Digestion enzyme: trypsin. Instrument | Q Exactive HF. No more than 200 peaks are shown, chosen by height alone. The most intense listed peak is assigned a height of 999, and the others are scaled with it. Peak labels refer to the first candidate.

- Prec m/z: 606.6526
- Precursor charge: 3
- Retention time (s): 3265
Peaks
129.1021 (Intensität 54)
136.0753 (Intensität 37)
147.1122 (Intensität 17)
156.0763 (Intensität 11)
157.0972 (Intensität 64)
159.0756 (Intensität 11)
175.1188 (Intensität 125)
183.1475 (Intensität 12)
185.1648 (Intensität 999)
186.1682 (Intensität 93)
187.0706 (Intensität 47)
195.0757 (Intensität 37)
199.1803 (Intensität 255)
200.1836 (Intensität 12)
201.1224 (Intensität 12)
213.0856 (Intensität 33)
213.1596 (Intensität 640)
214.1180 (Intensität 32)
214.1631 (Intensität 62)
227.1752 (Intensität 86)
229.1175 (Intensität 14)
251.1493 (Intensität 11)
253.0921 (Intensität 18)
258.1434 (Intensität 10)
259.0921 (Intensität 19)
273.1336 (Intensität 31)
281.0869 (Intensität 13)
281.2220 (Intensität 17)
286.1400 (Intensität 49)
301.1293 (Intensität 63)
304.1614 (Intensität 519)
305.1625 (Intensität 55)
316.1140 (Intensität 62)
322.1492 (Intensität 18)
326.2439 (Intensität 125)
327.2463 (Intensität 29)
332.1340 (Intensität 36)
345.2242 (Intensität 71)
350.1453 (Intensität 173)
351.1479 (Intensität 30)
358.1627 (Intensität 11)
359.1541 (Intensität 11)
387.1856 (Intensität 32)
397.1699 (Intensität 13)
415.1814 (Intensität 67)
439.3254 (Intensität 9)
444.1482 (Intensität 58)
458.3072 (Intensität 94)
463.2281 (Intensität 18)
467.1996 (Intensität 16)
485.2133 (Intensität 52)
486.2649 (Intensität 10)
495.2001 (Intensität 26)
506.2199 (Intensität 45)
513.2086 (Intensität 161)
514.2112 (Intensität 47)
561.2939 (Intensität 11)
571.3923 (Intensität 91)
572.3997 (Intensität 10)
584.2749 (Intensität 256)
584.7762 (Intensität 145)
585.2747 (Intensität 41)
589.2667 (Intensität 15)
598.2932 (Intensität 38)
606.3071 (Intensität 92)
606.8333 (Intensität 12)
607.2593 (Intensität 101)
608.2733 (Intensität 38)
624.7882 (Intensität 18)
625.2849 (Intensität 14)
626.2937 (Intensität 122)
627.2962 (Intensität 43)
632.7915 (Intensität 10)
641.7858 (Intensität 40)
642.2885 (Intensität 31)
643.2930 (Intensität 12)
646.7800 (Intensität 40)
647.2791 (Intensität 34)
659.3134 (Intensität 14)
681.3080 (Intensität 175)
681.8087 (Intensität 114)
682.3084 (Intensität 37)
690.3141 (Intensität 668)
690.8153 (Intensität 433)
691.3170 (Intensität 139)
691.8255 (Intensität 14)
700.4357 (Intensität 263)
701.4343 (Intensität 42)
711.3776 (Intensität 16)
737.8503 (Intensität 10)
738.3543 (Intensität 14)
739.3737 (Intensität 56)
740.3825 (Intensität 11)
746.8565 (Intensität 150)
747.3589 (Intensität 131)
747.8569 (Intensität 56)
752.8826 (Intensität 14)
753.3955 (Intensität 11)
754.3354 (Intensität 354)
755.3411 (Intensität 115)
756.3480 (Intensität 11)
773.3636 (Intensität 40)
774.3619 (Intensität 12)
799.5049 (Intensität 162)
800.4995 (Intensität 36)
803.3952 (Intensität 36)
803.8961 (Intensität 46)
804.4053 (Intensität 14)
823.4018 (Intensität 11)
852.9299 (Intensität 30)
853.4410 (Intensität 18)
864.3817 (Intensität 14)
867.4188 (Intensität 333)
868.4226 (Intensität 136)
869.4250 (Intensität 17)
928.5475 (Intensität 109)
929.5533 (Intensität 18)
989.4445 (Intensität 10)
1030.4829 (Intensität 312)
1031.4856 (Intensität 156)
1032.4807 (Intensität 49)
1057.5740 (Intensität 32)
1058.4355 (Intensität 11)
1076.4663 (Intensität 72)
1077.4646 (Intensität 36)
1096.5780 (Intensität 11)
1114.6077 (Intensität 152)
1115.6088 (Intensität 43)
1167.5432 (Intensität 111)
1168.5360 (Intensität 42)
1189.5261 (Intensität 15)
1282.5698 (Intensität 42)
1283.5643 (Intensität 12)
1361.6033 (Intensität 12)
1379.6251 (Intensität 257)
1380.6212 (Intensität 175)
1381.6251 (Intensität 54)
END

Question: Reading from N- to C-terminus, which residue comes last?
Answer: Arginine (R)

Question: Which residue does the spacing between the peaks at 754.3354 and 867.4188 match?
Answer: The step is 113.0834; leucine or isoleucine (L/I) has residue mass 113.0841 and matches it.

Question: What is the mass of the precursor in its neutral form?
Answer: 1816.936 Da, calculated as (m/z − 1.00728) × 3.

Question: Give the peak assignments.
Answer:
| m/z | ion |
|---|---|
| 175.12 | y_1 |
| 304.16 | y_2 |
| 506.22 | y_4 |
| 754.34 | y_6 |
| 867.42 | y_7 |
| 1030.48 | y_8 |
| 1167.54 | y_9 |
| 584.27 | y_9^2 |
| 1282.57 | y_10 |
| 641.79 | y_10^2 |
| 1379.63 | y_11 |
| 690.31 | y_11^2 |
| 746.86 | y_12^2 |
| 803.40 | y_13^2 |
| 852.93 | y_14^2 |
| 213.16 | b_2 |
| 326.24 | b_3 |
| 439.33 | b_4 |
| 1361.60 | y_11-H2O |
| 681.31 | y_11-H2O^2 |
| 737.85 | y_12-H2O^2 |
| 185.16 | a_2 |
| 199.18 | internal II-CO |
| 213.09 | internal PD |
| 227.18 | internal II |
| 253.09 | internal DH |
| 273.13 | internal HY-CO |
| 301.13 | internal HY |
| 350.15 | internal PDH |
| 463.23 | internal IPDH |
| 513.21 | internal PDHY |
| 626.29 | internal PDHYI |
| 773.36 | internal PDHYIF |
| 136.08 | imm(Y) |
| 186.17 | a_2+i |
| 200.18 | internal II-CO+i |
| 214.16 | b_2+i |
| 305.16 | y_2+i |
| 327.25 | b_3+i |
| 351.15 | internal PDH+i |
| 514.21 | internal PDHY+i |
| 584.78 | y_9^2+i |
| 585.27 | y_9^2+2i |
| 627.30 | internal PDHYI+i |
| 642.29 | y_10^2+i |
| 681.81 | y_11-H2O^2+i |
| 682.31 | y_11-H2O^2+2i |
| 690.82 | y_11^2+i |
| 691.32 | y_11^2+2i |
| 738.35 | y_12-H2O^2+i |
| 747.36 | y_12^2+i |
| 747.86 | y_12^2+2i |
| 755.34 | y_6+i |
| 756.35 | y_6+2i |
| 774.36 | internal PDHYIF+i |
| 803.90 | y_13^2+i |
| 868.42 | y_7+i |
| 869.43 | y_7+2i |
| 1031.49 | y_8+i |
| 1032.48 | y_8+2i |
| 1283.56 | y_10+i |
| 1380.62 | y_11+i |
| 1381.63 | y_11+2i |

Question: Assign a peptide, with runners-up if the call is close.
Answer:
- LVIIPDHYIFTSDER (prob. 99%)

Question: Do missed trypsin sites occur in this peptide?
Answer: None were missed.